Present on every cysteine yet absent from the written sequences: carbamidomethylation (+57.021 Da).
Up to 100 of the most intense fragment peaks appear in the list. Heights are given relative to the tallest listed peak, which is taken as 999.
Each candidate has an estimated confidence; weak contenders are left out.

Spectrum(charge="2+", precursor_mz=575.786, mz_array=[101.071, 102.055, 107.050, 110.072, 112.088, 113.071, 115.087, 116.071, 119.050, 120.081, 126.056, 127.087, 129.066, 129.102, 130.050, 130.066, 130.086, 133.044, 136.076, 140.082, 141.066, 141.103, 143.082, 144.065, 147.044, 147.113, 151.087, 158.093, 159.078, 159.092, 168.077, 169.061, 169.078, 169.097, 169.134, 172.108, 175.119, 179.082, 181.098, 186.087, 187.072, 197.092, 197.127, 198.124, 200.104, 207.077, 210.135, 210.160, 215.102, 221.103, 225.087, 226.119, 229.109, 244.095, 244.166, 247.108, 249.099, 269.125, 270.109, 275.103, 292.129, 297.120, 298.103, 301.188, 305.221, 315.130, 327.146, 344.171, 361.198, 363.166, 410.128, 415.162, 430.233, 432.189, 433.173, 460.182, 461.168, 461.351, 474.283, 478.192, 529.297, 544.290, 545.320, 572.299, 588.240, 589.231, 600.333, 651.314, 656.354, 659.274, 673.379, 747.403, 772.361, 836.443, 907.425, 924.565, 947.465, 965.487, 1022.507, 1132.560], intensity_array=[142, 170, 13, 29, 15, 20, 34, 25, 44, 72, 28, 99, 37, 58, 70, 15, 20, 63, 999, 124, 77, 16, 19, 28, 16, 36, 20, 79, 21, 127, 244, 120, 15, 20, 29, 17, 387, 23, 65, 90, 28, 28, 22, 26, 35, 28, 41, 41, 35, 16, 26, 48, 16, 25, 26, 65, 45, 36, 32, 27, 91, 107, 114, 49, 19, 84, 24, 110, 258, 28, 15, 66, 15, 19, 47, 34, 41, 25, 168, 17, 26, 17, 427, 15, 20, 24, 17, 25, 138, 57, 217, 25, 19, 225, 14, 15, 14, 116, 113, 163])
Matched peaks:
175.119	y1 +R
361.198	y2 +W
474.283	y3 +L
545.320	y4 +A
673.379	y5 +Q
836.443	y6 +Y
965.487	y7 +E
1022.507	y8 +G
186.087	b2 +QG
315.130	b3 +E
478.192	b4 +Y
344.171	y2-NH3
656.354	y5-NH3
168.077	b2-H2O
169.061	b2-NH3
297.120	b3-H2O
298.103	b3-NH3
460.182	b4-H2O
461.168	b4-NH3
588.240	b5-H2O
589.231	b5-NH3
659.274	b6-H2O
772.361	b7-H2O
101.071	a1
158.093	a2
159.078	internal GE-CO
172.108	internal QA-CO
187.072	internal GE
200.104	internal QA
292.129	internal YQ
363.166	internal YQA
102.055	imm E
112.088	imm R-NH3
136.076	imm Y
159.092	imm W
Top hit: QGEYQALWR 99%
PTMs: none
Chemical formula: C52H75N15O15
Intensity explained: 68%
Cleavages seen: 8 of 8
Organism: Cupriavidus necator
Neutral mass: 1149.557 Da

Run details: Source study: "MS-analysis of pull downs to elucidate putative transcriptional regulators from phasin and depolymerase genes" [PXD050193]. Sample organism: Cupriavidus necator H16. Experimental condition: strain: Re2058/pCB113 (derived from H16); material: promoter pull-down eluate from crude protein extract; medium: mineral salts medium with canola oil and urea; treatment: promoter DNA pull-down. Proteins were cut into peptides with trypsin. The spectra were recorded on Q Exactive HF. Fragment m/z values are singly charged equivalents where a charge could be assigned, and as recorded otherwise.